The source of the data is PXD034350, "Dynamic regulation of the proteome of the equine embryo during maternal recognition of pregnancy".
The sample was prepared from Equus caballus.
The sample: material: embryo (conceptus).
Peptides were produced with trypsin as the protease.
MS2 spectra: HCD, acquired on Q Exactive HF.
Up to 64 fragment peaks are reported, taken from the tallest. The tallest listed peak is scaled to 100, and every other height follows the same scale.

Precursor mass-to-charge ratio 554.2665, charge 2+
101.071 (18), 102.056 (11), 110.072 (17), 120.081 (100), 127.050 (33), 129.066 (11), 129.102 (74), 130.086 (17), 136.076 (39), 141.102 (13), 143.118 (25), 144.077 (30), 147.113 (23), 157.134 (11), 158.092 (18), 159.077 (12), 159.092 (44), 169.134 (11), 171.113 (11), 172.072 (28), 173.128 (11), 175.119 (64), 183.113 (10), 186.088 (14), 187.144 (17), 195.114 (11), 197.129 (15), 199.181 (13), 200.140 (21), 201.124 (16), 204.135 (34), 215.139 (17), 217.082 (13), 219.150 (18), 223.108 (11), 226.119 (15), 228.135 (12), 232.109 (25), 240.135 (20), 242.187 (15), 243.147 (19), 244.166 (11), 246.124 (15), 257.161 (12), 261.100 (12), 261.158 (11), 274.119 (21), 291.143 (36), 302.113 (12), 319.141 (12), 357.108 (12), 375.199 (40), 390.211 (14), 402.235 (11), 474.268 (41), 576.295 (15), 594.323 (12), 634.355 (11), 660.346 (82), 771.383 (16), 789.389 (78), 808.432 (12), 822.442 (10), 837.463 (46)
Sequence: [+57.0215]-NFEWVAER
Conf.: 85%
Mods: carbamidomethylation on the N-terminus
Molecular formula: C50H70N14O15
Theoretical neutral mass: 1106.5145 Da
Precursor error: +3.6 ppm
Intensity explained: 44%
Cleavages seen: 6 of 7
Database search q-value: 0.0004
Order not shown by the fragments: A6-E7
Peak labels: 102.06 E immonium, 120.08 F immonium, 143.12 internal VA-CO, 144.08 a1, 158.09 y1-NH3, 159.09 W immonium, 171.11 internal VA, 172.07 b1, 175.12 y1, 291.14 a2, 302.11 b2-NH3, 319.14 b2, 375.20 y3, 474.27 y4, 660.35 y5, 771.38 y6-H2O, 789.39 y6